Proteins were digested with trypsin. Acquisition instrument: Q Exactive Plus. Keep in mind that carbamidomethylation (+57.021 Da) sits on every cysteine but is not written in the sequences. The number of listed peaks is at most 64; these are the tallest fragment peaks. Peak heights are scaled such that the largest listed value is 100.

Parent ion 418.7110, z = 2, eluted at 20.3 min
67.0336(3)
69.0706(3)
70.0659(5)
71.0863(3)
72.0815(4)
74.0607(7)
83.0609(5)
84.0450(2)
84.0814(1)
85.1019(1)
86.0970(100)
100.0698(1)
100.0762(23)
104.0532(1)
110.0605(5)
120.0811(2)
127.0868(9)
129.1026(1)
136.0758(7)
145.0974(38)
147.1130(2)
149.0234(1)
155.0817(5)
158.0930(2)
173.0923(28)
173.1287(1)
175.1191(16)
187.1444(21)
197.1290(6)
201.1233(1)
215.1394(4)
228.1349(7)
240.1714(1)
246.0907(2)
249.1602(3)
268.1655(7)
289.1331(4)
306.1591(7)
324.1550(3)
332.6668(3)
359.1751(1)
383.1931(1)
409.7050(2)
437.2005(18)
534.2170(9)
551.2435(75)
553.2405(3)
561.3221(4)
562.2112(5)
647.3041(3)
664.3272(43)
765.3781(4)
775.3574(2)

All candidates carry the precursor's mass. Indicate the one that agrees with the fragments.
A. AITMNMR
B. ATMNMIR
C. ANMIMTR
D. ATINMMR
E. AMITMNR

Option D. Matched b and y ions stand at 5 for A, 6 for B, 3 for C, 9 for D and 3 for E.

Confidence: 99%
Assigned peaks:
  175.12 y1
  306.16 y2
  437.20 y3
  551.24 y4
  664.33 y5
  332.67 y5 2+
  765.38 y6
  383.19 y6 2+
  173.09 b2
  158.09 y1-NH3
  289.13 y2-NH3
  534.22 y4-NH3
  647.30 y5-NH3
  324.16 y5-NH3 2+
  155.08 b2-H2O
  268.17 b3-H2O
  145.10 a2
  409.71 p-H2O 2+
  187.14 internal-TI-CO
  197.13 internal-TI-H2O
  215.14 internal-TI
  228.13 internal-IN
  246.09 internal-NM
  359.18 internal-INM
  74.06 imm(T)
  86.10 imm(L/I)
  104.05 imm(M)